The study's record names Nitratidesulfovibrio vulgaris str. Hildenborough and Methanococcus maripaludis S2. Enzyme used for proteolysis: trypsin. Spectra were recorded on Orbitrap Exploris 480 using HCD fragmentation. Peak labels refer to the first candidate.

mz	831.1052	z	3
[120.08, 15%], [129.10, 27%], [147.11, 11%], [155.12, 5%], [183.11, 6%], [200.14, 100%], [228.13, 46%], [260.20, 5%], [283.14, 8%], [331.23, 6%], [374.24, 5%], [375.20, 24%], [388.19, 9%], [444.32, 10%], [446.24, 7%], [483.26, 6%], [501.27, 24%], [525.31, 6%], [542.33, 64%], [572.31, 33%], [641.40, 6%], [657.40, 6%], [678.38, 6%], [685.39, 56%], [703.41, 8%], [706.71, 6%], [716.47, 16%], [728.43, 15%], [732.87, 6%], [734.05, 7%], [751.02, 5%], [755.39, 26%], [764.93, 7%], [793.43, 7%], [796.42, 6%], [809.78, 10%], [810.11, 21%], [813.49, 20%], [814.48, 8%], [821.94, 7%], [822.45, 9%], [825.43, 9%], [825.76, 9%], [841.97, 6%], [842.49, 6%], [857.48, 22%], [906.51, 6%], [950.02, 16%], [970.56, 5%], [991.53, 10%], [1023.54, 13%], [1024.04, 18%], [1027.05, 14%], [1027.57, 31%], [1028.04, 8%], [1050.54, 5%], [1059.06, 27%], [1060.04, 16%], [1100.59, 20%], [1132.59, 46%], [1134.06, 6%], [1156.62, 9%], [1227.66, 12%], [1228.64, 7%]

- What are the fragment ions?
  * 147.11 = y1 +K
* 260.20 = y2 +L
* 374.24 = y3 +N
* 542.33 = y5 +PA
* 641.40 = y6 +V
* 728.43 = y7 +S
* 857.48 = y8 +E
* 970.56 = y9 +I
* 1156.62 = y11 +EG
* 1227.66 = y12 +A
* 678.38 = y13^2+ +K
* 841.97 = y16^2+ +AQK
* 906.51 = y17^2+ +E
* 950.02 = y18^2+ +S
* 1023.54 = y19^2+ +M(+15.99)
* 1059.06 = y20^2+ +A
* 1132.59 = y21^2+ +F
* 755.39 = y21^3+
* 228.13 = b2 +NI
* 375.20 = b3 +F
* 446.24 = b4 +A
* 732.87 = b13^2+
* 129.10 = y1-H2O
* 525.31 = y5-NH3
* 991.53 = y19-CH4SO^2+
* 1027.05 = y20-CH4SO^2+
* 1100.59 = y21-CH4SO^2+
* 200.14 = a2
* 809.78 = precursor-CH4SO^3+
* 825.43 = precursor-NH3^3+
* 283.14 = int PAN
* 120.08 = immonium F
* 810.11 = precursor-CH4SO^3+ iso1
* 1024.04 = y19^2+ iso1

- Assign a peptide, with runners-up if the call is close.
  NIFAM(+15.99)SEAQKKAEGIESVPANLK (confidence 99%)